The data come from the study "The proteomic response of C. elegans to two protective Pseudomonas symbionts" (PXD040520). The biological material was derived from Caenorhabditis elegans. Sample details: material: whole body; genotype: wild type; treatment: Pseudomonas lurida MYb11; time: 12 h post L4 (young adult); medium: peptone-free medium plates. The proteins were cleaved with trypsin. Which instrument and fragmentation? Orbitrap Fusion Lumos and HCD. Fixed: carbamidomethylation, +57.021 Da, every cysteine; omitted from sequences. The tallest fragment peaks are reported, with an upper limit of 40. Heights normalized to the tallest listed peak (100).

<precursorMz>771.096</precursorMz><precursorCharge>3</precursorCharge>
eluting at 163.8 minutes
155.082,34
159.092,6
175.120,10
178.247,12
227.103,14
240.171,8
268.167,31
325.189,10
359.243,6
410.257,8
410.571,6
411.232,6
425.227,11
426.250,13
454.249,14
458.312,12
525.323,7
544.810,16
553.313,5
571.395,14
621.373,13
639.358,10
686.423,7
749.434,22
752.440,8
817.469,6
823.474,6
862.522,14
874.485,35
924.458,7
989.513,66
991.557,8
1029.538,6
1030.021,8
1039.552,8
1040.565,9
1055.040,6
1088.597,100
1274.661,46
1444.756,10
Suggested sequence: LAPPMVTLLSAEPEIQYVALR
Assignment confidence: highly likely
Mods: none
Bonds covered: 9 of 20
Protein match: AP complex subunit beta (apb-1, Q9N4F3)
Position in protein: 281-301
Species: Caenorhabditis elegans
Observed mass: 2310.266 Da
Residues the ladder does not order: L1-L8, L9-E12, A19-L20
Matched peaks: 175.12 y1; 359.24 y3; 458.31 y4; 621.37 y5; 749.43 y6; 862.52 y7; 991.56 y8; 1088.60 y9; 544.81 y9^2+; 823.47 b8; 425.23 int. PPMV; 639.36 int. PPMVTL